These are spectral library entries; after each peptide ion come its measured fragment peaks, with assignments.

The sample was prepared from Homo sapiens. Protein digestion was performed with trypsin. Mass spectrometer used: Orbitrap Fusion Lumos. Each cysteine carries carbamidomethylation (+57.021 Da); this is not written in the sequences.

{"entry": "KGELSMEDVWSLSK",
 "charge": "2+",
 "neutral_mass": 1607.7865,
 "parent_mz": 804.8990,
 "ms2": [[136.075, 16], [147.112, 52, "y1"], [159.091, 28, "imm(W)"], [169.097, 21, "b2-NH3"], [175.118, 18], [187.071, 19, "int(GE)"], [201.087, 22], [202.083, 18], [216.134, 18, "y2-H2O"], [227.102, 48], [234.145, 76, "y2"], [251.150, 21], [257.161, 28], [258.144, 22], [283.141, 25], [301.151, 64], [315.166, 23, "b3"], [340.188, 52], [347.228, 23, "y3"], [400.255, 16, "a4"], [411.226, 25, "b4-NH3"], [428.252, 20, "b4"], [430.183, 15], [434.263, 44, "y4"], [521.264, 79], [559.269, 20], [592.305, 28], [620.344, 48, "y5"], [677.376, 18], [679.320, 17, "b12-H2O²⁺"], [718.363, 21], [719.408, 20, "y6"], [778.417, 40], [787.431, 20], [795.907, 24, "prec-H2O²⁺"], [796.401, 34, "prec-NH3²⁺"], [834.443, 16, "y7"], [890.389, 35, "b8"], [891.410, 17], [963.481, 21, "y8"], [964.496, 24], [971.470, 18], [989.466, 72, "b9"], [1034.566, 19], [1094.536, 18, "y9"], [1108.573, 44], [1109.563, 17], [1115.507, 24], [1133.509, 17], [1148.578, 17], [1149.572, 30], [1175.549, 24, "b10"], [1181.561, 54, "y10"], [1182.550, 26], [1195.596, 100], [1244.580, 20, "b11-H2O"], [1261.667, 16], [1262.623, 37], [1263.592, 16], [1294.627, 21, "y11"], [1295.622, 22, "y11+i"], [1299.624, 22], [1308.681, 58], [1480.695, 25, "y13"]]}
Confidence in the match: 0.99